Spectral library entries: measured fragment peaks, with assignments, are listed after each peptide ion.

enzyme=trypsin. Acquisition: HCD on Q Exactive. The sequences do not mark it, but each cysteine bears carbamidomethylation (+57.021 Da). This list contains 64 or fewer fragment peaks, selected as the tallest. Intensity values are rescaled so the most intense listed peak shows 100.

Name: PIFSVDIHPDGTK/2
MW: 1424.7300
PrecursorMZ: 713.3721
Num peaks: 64
110.072 15 imm. H
117.103 14
120.081 21 imm. F
129.103 11 y1-H2O
136.076 12
147.113 13 y1
167.155 40
175.119 13
183.149 100 a2
195.149 29
197.129 9
200.137 7
211.110 10
211.144 56 b2
219.078 8
223.144 40
228.135 35
233.163 8
244.166 26
305.179 8 y3
320.198 11
333.125 20
353.155 11
358.213 12 b3
391.266 8
419.265 18
445.238 7 b4
490.264 9
517.260 38 y5
608.308 10 y11++
654.320 15 y6
659.345 10 b6
696.312 9
699.348 12
704.344 8
749.838 9
765.431 7
767.410 19 y7
768.404 7
808.374 9
809.390 8
817.430 10
818.436 13
819.414 7
843.386 7
882.433 24 y8
883.411 7
894.482 7
895.412 42
956.488 15
965.518 9
979.535 35
981.512 16 y9
1008.498 27
1052.580 15
1068.536 29 y10
1070.502 7
1107.540 9
1183.607 9
1197.561 9
1199.644 34
1204.619 87
1215.604 67 y11
1329.652 7
Probability: 0.99

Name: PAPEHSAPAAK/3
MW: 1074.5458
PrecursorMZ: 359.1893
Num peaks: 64
102.056 14 imm. E
110.072 100 imm. H
112.087 7
120.081 70
129.066 7
129.103 68 y1-H2O
130.087 41 y1-NH3
136.076 19
141.102 50 a2
142.087 8
147.113 54 y1
157.134 13
158.092 13
159.113 26
166.087 8
169.098 26 b2
173.129 27
175.119 75
185.129 20
185.166 20
186.124 7
195.076 8
199.108 8
201.123 7 y2-NH3
213.086 8
218.150 13 y2
219.116 7
221.103 7
225.099 14
227.104 11
231.626 7
232.140 9
239.114 9
240.134 12 internal APA
246.173 11
249.098 10
249.124 8
262.140 8
267.107 12
300.110 8
307.144 9
312.178 9
322.188 11
326.165 8
326.661 18
328.165 28
341.194 15
345.663 9 b7++
350.170 8
350.673 9
364.161 7 internal PEH
376.196 14
386.245 16 y4
408.705 7
451.228 8
454.239 14 y9++
470.207 7
504.254 42
532.346 11
544.309 9 y6
579.265 8
580.273 29
603.391 7
690.321 7 b7
Probability: 0.99